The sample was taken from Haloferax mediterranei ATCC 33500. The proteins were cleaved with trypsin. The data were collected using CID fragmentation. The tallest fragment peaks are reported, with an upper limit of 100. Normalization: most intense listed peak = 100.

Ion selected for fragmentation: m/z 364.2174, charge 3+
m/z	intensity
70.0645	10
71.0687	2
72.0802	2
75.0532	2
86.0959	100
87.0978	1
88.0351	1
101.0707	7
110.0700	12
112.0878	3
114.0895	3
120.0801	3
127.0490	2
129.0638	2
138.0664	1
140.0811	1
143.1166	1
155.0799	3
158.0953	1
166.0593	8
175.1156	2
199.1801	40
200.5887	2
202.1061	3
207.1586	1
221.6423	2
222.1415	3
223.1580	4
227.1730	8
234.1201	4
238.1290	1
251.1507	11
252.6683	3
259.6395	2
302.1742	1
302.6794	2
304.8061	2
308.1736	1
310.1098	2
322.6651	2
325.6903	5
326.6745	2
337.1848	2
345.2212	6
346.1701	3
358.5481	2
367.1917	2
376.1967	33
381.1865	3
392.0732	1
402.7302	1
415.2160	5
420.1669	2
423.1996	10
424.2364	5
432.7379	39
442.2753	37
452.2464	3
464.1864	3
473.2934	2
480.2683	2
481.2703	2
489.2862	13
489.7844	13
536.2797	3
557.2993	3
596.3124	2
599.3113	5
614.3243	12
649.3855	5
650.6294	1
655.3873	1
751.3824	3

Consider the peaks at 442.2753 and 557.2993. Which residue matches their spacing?
The interval measures 115.0240 and matches aspartate (D), residue mass 115.0269.

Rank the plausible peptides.
LIIHGDPGIR
Conf.: almost certain
Lower-ranked matches: none found

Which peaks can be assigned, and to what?
70.0645 imm P; 86.0959 imm L/I; 87.0978 imm L/I M+1; 110.0700 imm H; 112.0878 imm R-NH3; 155.0799 PG internal; 158.0953 y1-NH3; 175.1156 y1; 199.1801 a2; 221.6423 y4++; 227.1730 b2; 251.1507 IH internal; 308.1736 IHG internal; 345.2212 y3; 358.5481 prec-NH3+++; 367.1917 y7-H2O++; 376.1967 y7++; 423.1996 IHGD internal; 432.7379 y8++; 442.2753 y4; 480.2683 y9-H2O++; 489.2862 y9++; 489.7844 y9++ M+1; 557.2993 y5; 596.3124 y6-H2O; 614.3243 y6; 751.3824 y7